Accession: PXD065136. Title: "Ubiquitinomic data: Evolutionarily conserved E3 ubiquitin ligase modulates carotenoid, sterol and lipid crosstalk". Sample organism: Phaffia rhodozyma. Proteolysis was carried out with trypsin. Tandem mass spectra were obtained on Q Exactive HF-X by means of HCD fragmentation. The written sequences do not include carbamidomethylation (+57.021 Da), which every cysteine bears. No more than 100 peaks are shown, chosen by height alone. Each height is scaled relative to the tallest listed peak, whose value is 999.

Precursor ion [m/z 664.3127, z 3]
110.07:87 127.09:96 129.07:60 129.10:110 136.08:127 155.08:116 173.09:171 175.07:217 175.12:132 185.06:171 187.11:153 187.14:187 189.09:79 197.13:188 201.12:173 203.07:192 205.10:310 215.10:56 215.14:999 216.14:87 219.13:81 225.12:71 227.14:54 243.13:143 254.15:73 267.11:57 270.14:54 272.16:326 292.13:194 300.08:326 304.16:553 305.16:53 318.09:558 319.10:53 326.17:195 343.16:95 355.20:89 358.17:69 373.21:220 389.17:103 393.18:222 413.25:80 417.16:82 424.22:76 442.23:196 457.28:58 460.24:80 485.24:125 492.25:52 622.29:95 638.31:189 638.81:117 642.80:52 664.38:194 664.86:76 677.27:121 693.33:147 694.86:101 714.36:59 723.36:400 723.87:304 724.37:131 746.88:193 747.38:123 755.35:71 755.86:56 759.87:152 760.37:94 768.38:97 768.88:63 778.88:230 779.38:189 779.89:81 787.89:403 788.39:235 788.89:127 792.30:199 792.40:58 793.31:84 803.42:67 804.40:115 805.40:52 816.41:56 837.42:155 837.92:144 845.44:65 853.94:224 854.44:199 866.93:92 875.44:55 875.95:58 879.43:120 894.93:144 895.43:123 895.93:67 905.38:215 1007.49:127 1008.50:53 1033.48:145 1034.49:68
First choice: DSDVEGLK[GG]KLDEEDER
Confidence: very strong
Modifications: a diglycine remnant of ubiquitin on K8 | Calculated monoisotopic mass: 1989.9127 Da | Precursor error: +1.8 ppm | Source protein: Uncharacterized protein (A0A0F7SU67) | Protein's organism: Phaffia rhodozyma | Residues the ladder does not order: D1-S2, E12-D14
Peak assignments: a(2) 175.07, y(1) 175.12, b(2)-H2O 185.06, b(2) 203.07, b(3)-H2O 300.08, y(2) 304.16, y(2)+i 305.16, b(3) 318.09, b(3)+i 319.10, a(4) 389.17, internal GLK[GG] 413.25, b(4) 417.16, y(9)²⁺ 638.31, y(9)²⁺+i 638.81, y(5) 677.27, y(10)²⁺ 694.86, y(11)-H2O²⁺ 714.36, y(11)²⁺ 723.36, y(11)²⁺+i 723.87, y(11)²⁺+2i 724.37, y(12)-H2O²⁺ 778.88, y(12)-H2O²⁺+i 779.38, y(12)-H2O²⁺+2i 779.89, y(12)²⁺ 787.89, y(12)²⁺+i 788.39, y(12)²⁺+2i 788.89, y(6) 792.30, y(6)+i 793.31, y(13)²⁺ 837.42, y(13)²⁺+i 837.92, y(14)²⁺ 894.93, y(14)²⁺+i 895.43, y(14)²⁺+2i 895.93, y(7) 905.38, y(8) 1033.48, y(8)+i 1034.49